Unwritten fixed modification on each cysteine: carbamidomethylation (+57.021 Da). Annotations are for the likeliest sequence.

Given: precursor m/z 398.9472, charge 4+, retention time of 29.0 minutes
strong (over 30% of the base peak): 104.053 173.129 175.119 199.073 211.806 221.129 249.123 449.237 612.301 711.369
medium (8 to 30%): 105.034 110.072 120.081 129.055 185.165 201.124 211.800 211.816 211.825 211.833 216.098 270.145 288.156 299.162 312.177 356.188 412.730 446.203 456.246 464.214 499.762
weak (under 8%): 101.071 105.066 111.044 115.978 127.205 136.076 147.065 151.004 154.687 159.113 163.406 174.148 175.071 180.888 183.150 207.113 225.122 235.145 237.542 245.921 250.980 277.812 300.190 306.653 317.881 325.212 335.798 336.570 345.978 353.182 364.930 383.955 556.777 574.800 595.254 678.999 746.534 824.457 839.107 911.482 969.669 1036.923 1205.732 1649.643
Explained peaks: 175.119 (y1); 312.177 (y2); 449.237 (y3); 225.122 (y3^2); 612.301 (y4); 306.653 (y4^2); 711.369 (y5); 356.188 (y5^2); 824.457 (y6); 412.730 (y6^2); 911.482 (y7); 456.246 (y7^2); 499.762 (y8^2); 249.123 (b2); 464.214 (b4); 595.254 (b5); 446.203 (b4-H2O); 221.129 (a2); 173.129 (internal SL-CO); 175.071 (internal SS); 201.124 (internal SL); 216.098 (internal SQ); 270.145 (internal SSL-H2O); 288.156 (internal SSL); 300.190 (internal SLV); 101.071 (imm. Q); 104.053 (imm. M); 110.072 (imm. H); 120.081 (imm. F); 136.076 (imm. Y)
First choice: TFSQMSSLVYHHR 0.99
Precursor error: +2.0 ppm

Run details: Source organism: Homo sapiens. Sample conditions: strain: U2OS; material: cells; extract: SUMO-modified peptides enriched; method: Q Exactive HF, fractionated; fraction: fraction 6. Proteins were digested with trypsin. MS/MS fragmentation: HCD.